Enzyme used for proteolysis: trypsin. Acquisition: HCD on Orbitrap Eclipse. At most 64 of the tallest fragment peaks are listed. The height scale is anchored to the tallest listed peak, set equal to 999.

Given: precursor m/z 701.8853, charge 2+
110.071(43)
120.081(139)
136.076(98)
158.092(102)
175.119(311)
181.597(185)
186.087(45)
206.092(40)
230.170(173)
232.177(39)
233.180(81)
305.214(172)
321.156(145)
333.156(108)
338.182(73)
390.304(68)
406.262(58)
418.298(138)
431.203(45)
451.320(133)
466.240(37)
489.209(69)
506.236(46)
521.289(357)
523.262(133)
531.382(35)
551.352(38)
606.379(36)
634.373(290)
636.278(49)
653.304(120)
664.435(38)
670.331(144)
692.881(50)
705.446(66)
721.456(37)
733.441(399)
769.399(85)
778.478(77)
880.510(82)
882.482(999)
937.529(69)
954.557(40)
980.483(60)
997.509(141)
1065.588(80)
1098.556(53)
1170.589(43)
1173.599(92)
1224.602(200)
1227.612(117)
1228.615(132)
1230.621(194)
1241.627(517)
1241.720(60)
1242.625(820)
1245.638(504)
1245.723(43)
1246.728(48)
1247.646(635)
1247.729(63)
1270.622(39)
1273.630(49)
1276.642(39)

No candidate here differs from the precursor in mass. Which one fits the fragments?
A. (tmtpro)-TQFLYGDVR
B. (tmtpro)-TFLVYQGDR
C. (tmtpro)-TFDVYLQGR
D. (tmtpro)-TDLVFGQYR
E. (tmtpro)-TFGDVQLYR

It is D, (tmtpro)-TDLVFGQYR. Matches among the b and y ions: 3 for A, 3 for B, 3 for C, 15 for D and 5 for E.

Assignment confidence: 0.99
Assigned peaks: imm F at 120.08, imm Y at 136.08, y1-17 at 158.09, y1 at 175.12, int GQ at 186.09, whole tag at 305.21, y2-17 at 321.16, int FGQ at 333.16, y2 at 338.18, b1 at 406.26, y3 at 466.24, y4-17 at 506.24, b2 at 521.29, y4 at 523.26, a3 at 606.38, b3 at 634.37, y5-17 at 653.30, y5 at 670.33, p-18^2 at 692.88, a4 at 705.45, b4 at 733.44, y6 at 769.40, b5 at 880.51, y7 at 882.48, b6 at 937.53, y8-17 at 980.48, y8 at 997.51, b7 at 1065.59